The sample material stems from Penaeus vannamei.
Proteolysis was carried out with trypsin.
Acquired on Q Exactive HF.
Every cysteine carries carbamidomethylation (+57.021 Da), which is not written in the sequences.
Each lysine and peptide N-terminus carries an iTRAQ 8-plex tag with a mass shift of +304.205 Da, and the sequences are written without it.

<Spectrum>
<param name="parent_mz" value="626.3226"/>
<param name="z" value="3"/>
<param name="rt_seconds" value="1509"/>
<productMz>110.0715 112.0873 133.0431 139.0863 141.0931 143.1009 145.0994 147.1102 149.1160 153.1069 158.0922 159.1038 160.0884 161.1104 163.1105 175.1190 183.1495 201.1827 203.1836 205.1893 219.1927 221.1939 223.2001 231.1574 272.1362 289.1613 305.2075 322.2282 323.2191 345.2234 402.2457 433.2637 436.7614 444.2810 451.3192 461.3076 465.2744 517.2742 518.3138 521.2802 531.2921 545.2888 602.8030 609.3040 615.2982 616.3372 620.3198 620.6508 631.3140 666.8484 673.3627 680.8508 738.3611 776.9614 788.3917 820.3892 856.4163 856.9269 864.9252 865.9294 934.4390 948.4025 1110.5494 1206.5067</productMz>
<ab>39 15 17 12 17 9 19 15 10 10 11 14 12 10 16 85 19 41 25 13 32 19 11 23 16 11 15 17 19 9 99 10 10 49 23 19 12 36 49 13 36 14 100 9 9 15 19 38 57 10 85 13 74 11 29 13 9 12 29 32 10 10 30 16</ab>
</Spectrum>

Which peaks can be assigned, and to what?
112.0873 [imm R-NH3]; 133.0431 [imm C(cam)]; 158.0922 [y1-NH3]; 175.1190 [y1]; 231.1574 [b1^2]; 272.1362 [y2-NH3]; 289.1613 [y2]; 402.2457 [y3]; 436.7614 [b6^2]; 461.3076 [b1]; 465.2744 [b7^2]; 517.2742 [y4]; 545.2888 [b8^2]; 602.8030 [b9^2]; 616.3372 [y5]; 620.3198 [p-H2O^3]; 620.6508 [p-NH3^3]; 631.3140 [b10^2]; 673.3627 [y6]; 680.8508 [b11^2]; 738.3611 [b12^2]; 788.3917 [y7]; 948.4025 [y8]; 1206.5067 [y12]

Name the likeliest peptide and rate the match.
RPISGGGCDGVDLNR - 99%

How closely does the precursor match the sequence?
Against the calculated m/z of 626.3249, the error is -3.6 ppm.

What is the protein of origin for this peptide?
Putative carboxypeptidase B-like (C7M84_006439, A0A3R7QR03), residues 85 to 99.

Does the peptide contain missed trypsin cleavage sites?
Zero missed sites.

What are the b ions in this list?
b1, b6, b7, b8, b9, b10, b11 and b12.